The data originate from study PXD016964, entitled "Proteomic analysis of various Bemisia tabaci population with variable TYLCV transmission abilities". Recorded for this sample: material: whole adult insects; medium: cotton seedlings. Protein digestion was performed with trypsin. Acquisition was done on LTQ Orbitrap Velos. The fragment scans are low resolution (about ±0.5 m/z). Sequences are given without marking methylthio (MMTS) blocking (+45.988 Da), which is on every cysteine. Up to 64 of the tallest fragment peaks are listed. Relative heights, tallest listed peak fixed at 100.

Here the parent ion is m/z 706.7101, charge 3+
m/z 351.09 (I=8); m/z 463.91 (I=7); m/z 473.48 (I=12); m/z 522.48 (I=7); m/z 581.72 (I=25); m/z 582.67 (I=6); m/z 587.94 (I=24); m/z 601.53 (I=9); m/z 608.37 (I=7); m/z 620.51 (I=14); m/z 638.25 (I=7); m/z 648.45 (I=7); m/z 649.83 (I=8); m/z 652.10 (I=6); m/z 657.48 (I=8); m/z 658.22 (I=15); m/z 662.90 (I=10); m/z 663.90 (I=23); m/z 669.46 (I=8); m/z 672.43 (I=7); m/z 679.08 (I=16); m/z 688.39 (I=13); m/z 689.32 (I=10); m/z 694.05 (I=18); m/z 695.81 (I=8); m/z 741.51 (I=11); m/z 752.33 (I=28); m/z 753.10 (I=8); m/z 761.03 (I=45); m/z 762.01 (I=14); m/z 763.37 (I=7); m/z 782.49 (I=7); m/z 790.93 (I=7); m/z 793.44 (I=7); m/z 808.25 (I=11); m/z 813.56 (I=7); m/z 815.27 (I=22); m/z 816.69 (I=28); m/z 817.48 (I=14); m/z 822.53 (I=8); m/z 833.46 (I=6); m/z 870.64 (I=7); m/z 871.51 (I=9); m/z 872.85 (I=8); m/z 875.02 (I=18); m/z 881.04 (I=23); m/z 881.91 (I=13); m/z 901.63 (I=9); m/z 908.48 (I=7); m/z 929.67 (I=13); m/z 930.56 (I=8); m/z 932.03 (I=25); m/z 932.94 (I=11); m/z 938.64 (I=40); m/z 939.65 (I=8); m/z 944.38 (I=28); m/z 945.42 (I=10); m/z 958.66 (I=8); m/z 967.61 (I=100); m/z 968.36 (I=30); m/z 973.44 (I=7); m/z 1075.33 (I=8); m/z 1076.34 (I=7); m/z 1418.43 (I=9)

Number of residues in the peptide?
Peptide length = 18 residues.

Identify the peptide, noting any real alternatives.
{"[Acetyl]-SLDEQFNKAVEDVKNLVK": "99%"}

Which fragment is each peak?
815.27 y_7; 944.38 y_8; 522.48 y_9^2+; 679.08 y_12^2+; 752.33 y_13^2+; 816.69 y_14^2+; 881.04 y_15^2+; 938.64 y_16^2+; 663.90 y_17^3+; 1075.33 b_9; 1418.43 b_12; 871.51 b_15-18^2+; 587.94 b_10^2+ or y_15^3+; 945.42 y_8 isotope; 1076.34 b_9 isotope

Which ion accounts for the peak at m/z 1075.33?
It is b_9 at m/z 1075.33: the first 9 residues (SLDEQFNKA), charge 1+.

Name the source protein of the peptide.
ACB domain-containing protein (BEMITA_LOCUS8972, A0A9P0F6P4), residues 2 to 19.

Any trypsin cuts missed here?
2 (after K8 and K14).

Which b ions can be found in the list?
b9 and b12.